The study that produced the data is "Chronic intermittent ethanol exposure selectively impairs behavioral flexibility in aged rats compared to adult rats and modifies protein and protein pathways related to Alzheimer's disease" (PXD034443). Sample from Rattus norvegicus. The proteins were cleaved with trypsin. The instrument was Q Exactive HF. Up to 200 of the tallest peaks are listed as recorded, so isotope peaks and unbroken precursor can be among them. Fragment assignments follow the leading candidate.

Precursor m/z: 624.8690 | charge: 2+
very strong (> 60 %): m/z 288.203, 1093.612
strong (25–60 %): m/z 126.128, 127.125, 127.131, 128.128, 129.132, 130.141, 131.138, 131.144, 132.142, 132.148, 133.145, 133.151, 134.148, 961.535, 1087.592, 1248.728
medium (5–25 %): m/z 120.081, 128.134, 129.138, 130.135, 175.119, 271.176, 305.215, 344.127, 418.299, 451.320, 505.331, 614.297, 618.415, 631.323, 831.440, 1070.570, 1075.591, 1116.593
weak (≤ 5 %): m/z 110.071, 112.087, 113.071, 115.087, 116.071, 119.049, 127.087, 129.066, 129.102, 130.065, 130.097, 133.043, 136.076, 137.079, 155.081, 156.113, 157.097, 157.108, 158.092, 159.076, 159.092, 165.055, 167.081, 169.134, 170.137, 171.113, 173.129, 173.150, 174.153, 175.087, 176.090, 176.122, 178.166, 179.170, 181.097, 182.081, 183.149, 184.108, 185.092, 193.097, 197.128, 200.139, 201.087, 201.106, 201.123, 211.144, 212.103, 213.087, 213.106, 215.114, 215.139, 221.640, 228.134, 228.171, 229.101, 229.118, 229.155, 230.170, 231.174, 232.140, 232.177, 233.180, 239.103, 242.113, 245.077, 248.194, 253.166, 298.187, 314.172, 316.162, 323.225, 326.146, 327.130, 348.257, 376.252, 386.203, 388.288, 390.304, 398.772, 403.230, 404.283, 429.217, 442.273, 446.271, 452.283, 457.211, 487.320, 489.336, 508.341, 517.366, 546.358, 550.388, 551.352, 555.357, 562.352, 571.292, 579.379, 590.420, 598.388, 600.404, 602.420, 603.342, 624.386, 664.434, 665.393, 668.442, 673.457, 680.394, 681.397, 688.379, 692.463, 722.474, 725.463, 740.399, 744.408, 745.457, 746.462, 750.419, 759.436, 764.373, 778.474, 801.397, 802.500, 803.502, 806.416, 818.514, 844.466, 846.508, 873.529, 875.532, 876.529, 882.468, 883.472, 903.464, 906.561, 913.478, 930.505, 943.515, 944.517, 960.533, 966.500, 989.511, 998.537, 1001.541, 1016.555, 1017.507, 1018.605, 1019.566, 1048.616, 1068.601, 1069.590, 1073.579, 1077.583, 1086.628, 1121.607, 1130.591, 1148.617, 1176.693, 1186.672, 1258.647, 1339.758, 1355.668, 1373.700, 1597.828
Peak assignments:
112.09  Imm-R-NH3
126.13  reporter ion
127.13  reporter ion
127.13  reporter ion
128.13  reporter ion
128.13  reporter ion
129.13  reporter ion
129.14  reporter ion
130.14  reporter ion
130.14  reporter ion
131.14  reporter ion
131.14  reporter ion
132.14  reporter ion
132.15  reporter ion
133.15  reporter ion
133.15  reporter ion
134.15  reporter ion
157.11  y1-H2O
158.09  y1-NH3
173.13  int SL-CO
175.12  y1
176.12  y1+i
183.15  int LP-CO
201.11  int PM-CO
201.12  int SL
211.14  int LP
229.10  int PM
229.12  int DI
271.18  y2-NH3
288.20  y2
305.22  whole tag
316.16  y5(2+)
344.13  int PMD
386.20  y3-NH3
390.30  a1
403.23  y3
418.30  b1
429.22  int SLPM
457.21  int LPMD
487.32  b2-H2O
505.33  b2
590.42  a3
600.40  b3-H2O
614.30  y5-NH3
618.42  b3
631.32  y5
744.41  y6
818.51  a5
831.44  y7
846.51  b5
961.54  b6
1248.73  parent
Peptide call: (+304.21)-LSLPMDIR
Certainty: 99%
Mods: a TMTpro tag on the N-terminus
Calculated monoisotopic mass: 1247.7232 Da
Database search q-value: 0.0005
Precursor neutral mass: 1247.723 Da
Order not fixed by the main ion series: P4-M5
Apparently also in the isolation window: (+304.21)-AILAELTGR [z=2] - y2 232.14, y4 446.27, b2 489.34, b3 602.42, b4 673.46, y7 759.44, b5 802.50